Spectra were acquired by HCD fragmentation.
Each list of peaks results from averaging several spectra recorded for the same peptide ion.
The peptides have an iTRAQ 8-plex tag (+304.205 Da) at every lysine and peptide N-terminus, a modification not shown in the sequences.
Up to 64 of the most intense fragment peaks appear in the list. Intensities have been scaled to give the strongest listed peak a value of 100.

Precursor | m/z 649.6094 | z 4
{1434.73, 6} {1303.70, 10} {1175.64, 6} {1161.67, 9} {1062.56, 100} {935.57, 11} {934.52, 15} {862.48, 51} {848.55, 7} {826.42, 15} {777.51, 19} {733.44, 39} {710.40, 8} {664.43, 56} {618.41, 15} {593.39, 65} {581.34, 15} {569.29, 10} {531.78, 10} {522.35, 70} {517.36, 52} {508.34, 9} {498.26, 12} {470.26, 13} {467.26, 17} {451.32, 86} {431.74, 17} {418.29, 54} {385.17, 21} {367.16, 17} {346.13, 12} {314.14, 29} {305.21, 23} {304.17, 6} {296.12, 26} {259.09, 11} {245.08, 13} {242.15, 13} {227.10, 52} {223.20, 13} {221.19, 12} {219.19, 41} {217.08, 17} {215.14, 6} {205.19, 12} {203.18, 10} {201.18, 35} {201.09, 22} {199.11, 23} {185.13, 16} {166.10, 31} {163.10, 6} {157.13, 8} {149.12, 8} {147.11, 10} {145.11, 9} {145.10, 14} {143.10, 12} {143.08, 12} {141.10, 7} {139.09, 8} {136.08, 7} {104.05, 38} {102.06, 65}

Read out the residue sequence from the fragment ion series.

Precursor record: m/z 649.6094 | charge 4+ | neutral mass 2594.408 Da.

The y ions, taken from the C-terminus, build up from water plus a proton (19.018):
y1 451.32: +432.30 = K(+304.21)
y2 522.35: +71.03 = A
y3 593.39: +71.04 = A
y4 664.43: +71.04 = A
y5 777.51: +113.08 = L/I
y6 848.55: +71.04 = A
y7 935.57: +87.02 = S
y9 1161.67: +226.10 = a gap, perhaps E + P
Subtract the last y ion from the whole peptide (MH+): 1433.75 = an open gap

The b ladder begins at 1.007 (a proton) and is read from the N-terminus:
b1 418.29: +417.28 = L/I with the terminal +304.21
b2 517.36: +99.07 = V
b3 618.41: +101.05 = T
b4 733.44: +115.03 = D
b5 862.48: +129.04 = E
b7 1062.56: +200.08 = a gap, perhaps A + E, or C + P
b8 1175.64: +113.08 = L/I
b? 1303.70: +128.06 = a gap, perhaps Q, or A + G

b 1303.70 plus y 1161.67 differs from the neutral mass plus two protons by 131.05 = M

What the steps support is LVTDE{200.08}L{128.06}M{226.10}SALAAAK; they leave the rest open. I and L are not distinguished.

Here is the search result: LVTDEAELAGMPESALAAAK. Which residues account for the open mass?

Gap 200.08 -> AE (200.080)
Gap 128.06 -> AG (128.059)
Gap 226.10 -> PE (226.095)
Total: 2594.409 Da calculated, 2594.408 Da from the precursor.

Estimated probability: 0.99
Peak assignments: 451.32 y1; 522.35 y2; 593.39 y3; 664.43 y4; 777.51 y5; 848.55 y6; 935.57 y7; 1161.67 y9; 581.34 y9++; 418.29 b1; 517.36 b2; 618.41 b3; 733.44 b4; 862.48 b5; 1062.56 b7; 1175.64 b8; 1303.70 b10; 143.08 int AA; 157.13 int LA-CO; 185.13 int LA; 199.11 int PE-CO; 201.09 int EA; 217.08 int TD; 227.10 int PE; 242.15 int LAG; 245.08 int DE; 296.12 int PES-H2O; 314.14 int PES; 346.13 int TDE; 385.17 int PESA; 498.26 int PESAL; 569.29 int PESALA; 102.06 Imm-E; 104.05 Imm-M; 305.21 whole tag